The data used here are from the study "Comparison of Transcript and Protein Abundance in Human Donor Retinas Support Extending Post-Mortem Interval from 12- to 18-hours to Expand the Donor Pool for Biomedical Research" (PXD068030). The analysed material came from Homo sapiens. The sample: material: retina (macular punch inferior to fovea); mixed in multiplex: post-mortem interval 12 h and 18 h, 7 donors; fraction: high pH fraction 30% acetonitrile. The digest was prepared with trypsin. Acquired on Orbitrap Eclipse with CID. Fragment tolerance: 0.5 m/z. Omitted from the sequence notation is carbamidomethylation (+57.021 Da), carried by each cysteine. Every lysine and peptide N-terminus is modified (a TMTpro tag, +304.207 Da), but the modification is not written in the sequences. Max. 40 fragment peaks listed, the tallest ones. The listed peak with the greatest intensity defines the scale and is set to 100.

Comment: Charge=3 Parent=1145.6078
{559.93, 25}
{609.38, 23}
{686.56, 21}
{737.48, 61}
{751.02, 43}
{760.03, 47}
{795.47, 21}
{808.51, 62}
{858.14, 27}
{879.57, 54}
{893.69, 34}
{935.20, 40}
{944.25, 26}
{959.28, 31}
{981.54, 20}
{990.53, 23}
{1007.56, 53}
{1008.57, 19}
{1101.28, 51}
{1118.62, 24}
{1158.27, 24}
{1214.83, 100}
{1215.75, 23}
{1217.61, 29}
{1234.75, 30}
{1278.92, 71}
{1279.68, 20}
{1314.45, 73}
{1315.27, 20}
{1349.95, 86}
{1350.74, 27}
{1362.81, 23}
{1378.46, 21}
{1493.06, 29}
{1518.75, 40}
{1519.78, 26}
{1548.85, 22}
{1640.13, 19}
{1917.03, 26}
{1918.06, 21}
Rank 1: TYPEWHVATEPVATWQNIQAAGTQK
Certainty: firm, 99%
Alternative assignments: none in contention
Modified residues: only the fixed ones
Formula: C144[13C]14H238N36[15N]4O45
Calculated mass: 3433.7916 Da
Intensity explained: 89%
Protein match: Deoxyguanosine kinase, mitochondrial (DGUOK, Q16854)
Taxon: Homo sapiens
Observed mass: 3433.802 Da
What each peak is:
- y4, 737.48
- y5, 808.51
- y6, 879.57
- y7, 1007.56
- y9, 1234.75
- y10, 1362.81
- y11, 1548.85
- y15, 1917.03
- y15²⁺, 959.28
- b4, 795.47
- b5, 981.54
- b6, 1118.62
- b6²⁺, 559.93
- b7, 1217.61
- b7²⁺, 609.38
- b10, 1518.75
- b10²⁺, 760.03
- b12²⁺, 858.14
- b13²⁺, 893.69
- b14²⁺, 944.25
- b16²⁺, 1101.28
- b17²⁺, 1158.27
- b18²⁺, 1214.83
- b19²⁺, 1278.92
- b20²⁺, 1314.45
- b21²⁺, 1349.95
- b22²⁺, 1378.46
- b24²⁺, 1493.06
- y7-NH3, 990.53
- b9-H2O²⁺, 686.56
- b14-H2O²⁺, 935.20
- y7+i, 1008.57
- b10+i, 1519.78
- y15+i, 1918.06